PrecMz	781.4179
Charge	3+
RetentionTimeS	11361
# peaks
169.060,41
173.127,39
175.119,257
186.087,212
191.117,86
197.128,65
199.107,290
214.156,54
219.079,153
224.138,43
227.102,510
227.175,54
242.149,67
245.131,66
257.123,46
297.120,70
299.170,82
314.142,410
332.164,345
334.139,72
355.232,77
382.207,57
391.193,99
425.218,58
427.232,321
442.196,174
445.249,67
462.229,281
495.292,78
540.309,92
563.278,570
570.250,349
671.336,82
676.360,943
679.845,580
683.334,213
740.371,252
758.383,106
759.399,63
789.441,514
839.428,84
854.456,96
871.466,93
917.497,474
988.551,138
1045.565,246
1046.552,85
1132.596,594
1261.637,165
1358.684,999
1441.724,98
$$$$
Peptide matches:
  GQQLISMLIPESGAQILTASER, 0.99
Mods: none; Chemical formula: C100H172N28O34S; Calculated monoisotopic mass: 2341.2311 Da; Precursor mass error: +0.3 ppm; Matched intensity: 88%; Backbone bonds with an ion: 18 of 21; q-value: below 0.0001; Source protein: DNA gyrase subunit A (gyrA, P48372); Protein positions: 773-794; Taxon: Pseudomonas aeruginosa; Neutral mass: 2341.232 Da
Peak identities: 169.060 -> b2-NH3; 175.119 -> y1; 186.087 -> b2; 199.107 -> internal PE-CO; 214.156 -> internal QL-CO; 219.079 -> internal SM; 227.102 -> internal PE; 227.175 -> internal LI; 242.149 -> internal QL; 245.131 -> internal ML; 257.123 -> internal QQ; 297.120 -> b3-NH3; 314.142 -> b3; 332.164 -> internal ISM; 355.232 -> internal QLI; 391.193 -> y3; 427.232 -> b4; 445.249 -> internal LISM; 462.229 -> y4; 540.309 -> b5; 563.278 -> y5; 570.250 -> internal PESGAQ; 671.336 -> y13-NH3^2+; 676.360 -> y6; 679.845 -> y13^2+; 740.371 -> b7-H2O; 758.383 -> b7; 789.441 -> y7; 854.456 -> b8-NH3; 871.466 -> b8; 917.497 -> y8; 988.551 -> y9; 1045.565 -> y10; 1132.596 -> y11; 1261.637 -> y12; 1358.684 -> y13

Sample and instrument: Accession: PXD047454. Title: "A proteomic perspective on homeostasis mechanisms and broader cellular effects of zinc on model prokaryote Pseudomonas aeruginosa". Derived from Pseudomonas aeruginosa PAO1. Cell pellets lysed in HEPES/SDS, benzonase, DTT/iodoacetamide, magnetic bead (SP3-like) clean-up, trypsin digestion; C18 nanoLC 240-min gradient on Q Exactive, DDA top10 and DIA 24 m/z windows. Sample details: material: cells; medium: M9 minimal medium; time: 16 h (mid-log phase). Protein cleavage by trypsin. Source instrument: Q Exactive.